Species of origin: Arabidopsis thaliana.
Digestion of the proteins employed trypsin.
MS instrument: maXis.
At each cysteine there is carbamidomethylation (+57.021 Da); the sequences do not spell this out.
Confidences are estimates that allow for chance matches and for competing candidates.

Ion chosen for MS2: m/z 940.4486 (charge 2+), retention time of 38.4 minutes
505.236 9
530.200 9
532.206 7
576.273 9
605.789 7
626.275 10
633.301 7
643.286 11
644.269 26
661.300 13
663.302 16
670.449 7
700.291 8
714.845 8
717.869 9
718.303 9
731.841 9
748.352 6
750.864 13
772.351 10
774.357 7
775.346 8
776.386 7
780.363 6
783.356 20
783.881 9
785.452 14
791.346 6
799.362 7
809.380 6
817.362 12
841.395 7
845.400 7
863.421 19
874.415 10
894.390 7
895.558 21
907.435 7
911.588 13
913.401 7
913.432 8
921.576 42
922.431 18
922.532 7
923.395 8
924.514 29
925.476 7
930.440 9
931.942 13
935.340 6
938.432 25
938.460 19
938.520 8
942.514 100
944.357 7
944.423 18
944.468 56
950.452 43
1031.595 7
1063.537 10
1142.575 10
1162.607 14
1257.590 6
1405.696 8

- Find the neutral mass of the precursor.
  Mass (neutral) 1878.883 Da, computed as (m/z − 1.00728) × 2.

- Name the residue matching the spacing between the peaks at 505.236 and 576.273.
  Delta = 71.037; match: alanine (A) (residue mass 71.037).

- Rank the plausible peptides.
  {"SVNSSNEVLSSLSANSER": 0.99}

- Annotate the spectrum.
  505.236: y4
576.273: y5
663.302: y6
700.291: b7-H2O
718.303: b7
776.386: y7
799.362: b8-H2O
817.362: b8
845.400: y8-H2O
863.421: y8
913.432: b9-NH3
930.440: b9
931.942: prec-NH3++
950.452: y9
1063.537: y10
1162.607: y11
1405.696: y13